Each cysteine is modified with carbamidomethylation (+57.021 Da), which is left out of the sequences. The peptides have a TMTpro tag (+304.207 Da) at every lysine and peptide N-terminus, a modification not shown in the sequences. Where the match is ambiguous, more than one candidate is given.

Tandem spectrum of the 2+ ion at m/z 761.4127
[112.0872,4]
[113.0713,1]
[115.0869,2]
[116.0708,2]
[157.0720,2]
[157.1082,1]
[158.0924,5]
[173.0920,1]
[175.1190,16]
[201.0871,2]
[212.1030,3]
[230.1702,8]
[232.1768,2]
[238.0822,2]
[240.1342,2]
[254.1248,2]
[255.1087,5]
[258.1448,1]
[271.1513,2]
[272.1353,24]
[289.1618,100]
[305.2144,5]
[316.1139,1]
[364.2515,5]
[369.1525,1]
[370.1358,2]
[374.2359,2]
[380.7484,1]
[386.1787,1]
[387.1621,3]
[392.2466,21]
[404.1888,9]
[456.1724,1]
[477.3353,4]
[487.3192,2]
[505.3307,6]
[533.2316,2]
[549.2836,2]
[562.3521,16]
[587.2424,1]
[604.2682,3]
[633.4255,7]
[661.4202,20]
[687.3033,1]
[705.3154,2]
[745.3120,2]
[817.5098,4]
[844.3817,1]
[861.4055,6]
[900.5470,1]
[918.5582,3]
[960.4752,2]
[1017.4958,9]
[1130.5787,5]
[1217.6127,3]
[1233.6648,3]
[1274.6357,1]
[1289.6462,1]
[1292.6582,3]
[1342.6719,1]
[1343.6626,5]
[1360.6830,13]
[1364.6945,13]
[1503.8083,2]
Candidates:
1. SIGVVGTAEDNR (prob. 99%)
PTMs: only the fixed ones
Share of listed intensity explained: 79%
Backbone bonds with an ion: 10 of 11
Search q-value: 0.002
Measured neutral mass: 1520.811 Da
Ions assigned:
y2 289.1618
y2-17 272.1353
b1 392.2466
b4 661.4202
y1 175.1190
b3 562.3521
y3 404.1888
y10 1017.4958
a4 633.4255
y8 861.4055
b2 505.3307
cleaved tag 305.2144
y1-17 158.0924
y11 1130.5787
a1 364.2515
R-17 immonium 112.0872
b6 817.5098
a2 477.3353
y5 604.2682
b10 1233.6648
y3-17 387.1621
b7 918.5582
y7-17 745.3120
y4 533.2316
y9 960.4752
VGT-18 internal 240.1342
y2-18 271.1513
y6 705.3154
AE internal 201.0871
b2-18 487.3192
y8-17 844.3817
TA internal 173.0920
b7-18 900.5470
y1-18 157.1082
y3-18 386.1787
y5-17 587.2424
AED internal 316.1139
y6-18 687.3033
VGT internal 258.1448

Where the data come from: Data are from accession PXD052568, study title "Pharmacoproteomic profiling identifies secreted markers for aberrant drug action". The sample comes from Homo sapiens. Secretome or cell samples prepared by SP3 with trypsin/LysC digestion, TMT or TMTpro labelling, and high-pH reversed-phase fractionation. Nano-LC C18 (50 cm) separation, data-dependent HCD on Q Exactive or Orbitrap Fusion Lumos. The sample: strain: HepaRG. Cleavage enzyme: trypsin.